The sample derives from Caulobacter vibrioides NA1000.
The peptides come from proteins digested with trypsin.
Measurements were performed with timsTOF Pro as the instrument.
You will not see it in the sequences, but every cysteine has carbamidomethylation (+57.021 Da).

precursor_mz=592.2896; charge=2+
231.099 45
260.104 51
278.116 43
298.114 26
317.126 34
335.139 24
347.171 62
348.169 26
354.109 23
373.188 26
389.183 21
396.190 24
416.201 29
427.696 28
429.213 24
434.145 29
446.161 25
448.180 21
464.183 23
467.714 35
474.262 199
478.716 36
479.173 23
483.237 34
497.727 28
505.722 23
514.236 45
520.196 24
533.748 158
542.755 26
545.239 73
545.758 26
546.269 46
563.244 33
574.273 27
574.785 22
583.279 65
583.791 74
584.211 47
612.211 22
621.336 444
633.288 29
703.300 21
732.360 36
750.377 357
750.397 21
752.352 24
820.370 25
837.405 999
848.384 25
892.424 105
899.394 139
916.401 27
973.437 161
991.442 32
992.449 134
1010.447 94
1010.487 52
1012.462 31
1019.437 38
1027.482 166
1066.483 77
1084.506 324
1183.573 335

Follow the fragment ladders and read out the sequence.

Precursor: m/z 592.2896; charge: 2+; neutral mass: 1182.565 Da.

Starting from water plus a proton (19.018), the y series reads from the C-terminus:
y? 474.262: +455.244 = a gap that this step does not resolve
y? 621.336: +147.074 = F
y? 750.377: +129.041 = E
y? 837.405: +87.028 = S
y? 1027.482: +190.077 = W(+3.99)
y? 1084.506: +57.024 = G
Remainder from the last y ion to MH+: 99.07 = V

b series, reading in from the N-terminus, initial value a proton (1.007):
b? 347.171: +346.164 = a gap that this step does not resolve
b? 563.244: +216.073 = a mass that would fit D + T, or E + S

Partial sequence: VGW[Trp->Kynurenin]SEF<gap 455.244>.

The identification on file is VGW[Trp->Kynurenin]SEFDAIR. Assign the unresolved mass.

Gap 455.244 -> DAIR (455.249)
Its calculated mass is 1182.567 Da, and the precursor gives 1182.565.

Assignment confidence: 90%
Annotated peaks:
474.262 → y4
621.336 → y5
750.377 → y6
837.405 → y7
1027.482 → y8
514.236 → y8^2
1084.506 → y9
542.755 → y9^2
347.171 → b3
563.244 → b5
732.360 → y6-H2O
820.370 → y7-NH3
1010.447 → y8-NH3
1066.483 → y9-H2O
533.748 → y9-H2O^2
545.239 → b5-H2O
991.442 → b9-H2O
583.279 → parent-H2O^2
1183.573 → parent
479.173 → int. SEFD